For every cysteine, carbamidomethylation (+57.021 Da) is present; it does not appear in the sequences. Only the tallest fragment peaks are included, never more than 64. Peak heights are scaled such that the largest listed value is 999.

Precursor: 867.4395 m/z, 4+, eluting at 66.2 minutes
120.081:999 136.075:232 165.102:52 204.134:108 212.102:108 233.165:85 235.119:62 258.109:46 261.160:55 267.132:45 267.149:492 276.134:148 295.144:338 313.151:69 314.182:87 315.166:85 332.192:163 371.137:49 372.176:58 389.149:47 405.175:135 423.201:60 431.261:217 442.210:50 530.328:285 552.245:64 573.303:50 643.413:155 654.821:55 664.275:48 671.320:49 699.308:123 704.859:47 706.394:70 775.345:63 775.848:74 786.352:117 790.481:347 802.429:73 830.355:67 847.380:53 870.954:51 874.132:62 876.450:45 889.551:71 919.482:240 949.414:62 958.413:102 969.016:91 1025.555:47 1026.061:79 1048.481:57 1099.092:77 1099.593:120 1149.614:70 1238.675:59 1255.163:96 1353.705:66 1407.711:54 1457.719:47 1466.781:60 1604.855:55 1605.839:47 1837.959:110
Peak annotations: 120.081 -> imm. F; 267.149 -> a2; 790.481 -> y7; 295.144 -> b2; 530.328 -> y5; 919.482 -> y16 2+; 136.075 -> imm. Y; 431.261 -> y4; 332.192 -> y3; 643.413 -> y6; 276.134 -> internal-FQ; 405.175 -> internal-FQE; 699.308 -> b5; 1099.593 -> y19 2+ 13C; 1837.959 -> y16; 212.102 -> internal-PN; 204.134 -> y2; 958.413 -> b7; 1255.163 -> y22 2+; 969.016 -> y17 2+; 314.182 -> y3-H2O; 315.166 -> y3-NH3; 233.165 -> internal-FL-CO; 1026.061 -> y18 2+ 13C; 1099.092 -> y19 2+; 802.429 -> y14 2+; 889.551 -> y8; 1149.614 -> y20 2+; 313.151 -> internal-PNT; 830.355 -> b6; 1353.705 -> y12; 552.245 -> internal-FFQE; 235.119 -> internal-PH; 423.201 -> internal-FFQ; 1466.781 -> y13; 1238.675 -> y11; 372.176 -> internal-PHH; 261.160 -> internal-FL; 870.954 -> y15 2+; 573.303 -> internal-PNTFL; 442.210 -> b3; 371.137 -> internal-QEM-H2O; 671.320 -> a5; 389.149 -> internal-QEM; 1025.555 -> y18 2+; 258.109 -> internal-QE
Best match: FFFQEMQPNTFLVPHHLDADYVFLVVQGK - secure, 99%
Molecular formula: C166H236N38O42S | Matched intensity: 86% | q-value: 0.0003 | Order taken from the database: Q4-E5, P8-N9, A19-Y21, G28-K29

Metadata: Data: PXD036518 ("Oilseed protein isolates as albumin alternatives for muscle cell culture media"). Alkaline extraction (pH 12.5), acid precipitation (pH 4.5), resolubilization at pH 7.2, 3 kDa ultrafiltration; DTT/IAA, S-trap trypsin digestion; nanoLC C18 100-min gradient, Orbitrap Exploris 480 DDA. The protease used was trypsin. Mass spectrometer Orbitrap Exploris 480, fragmentation HCD.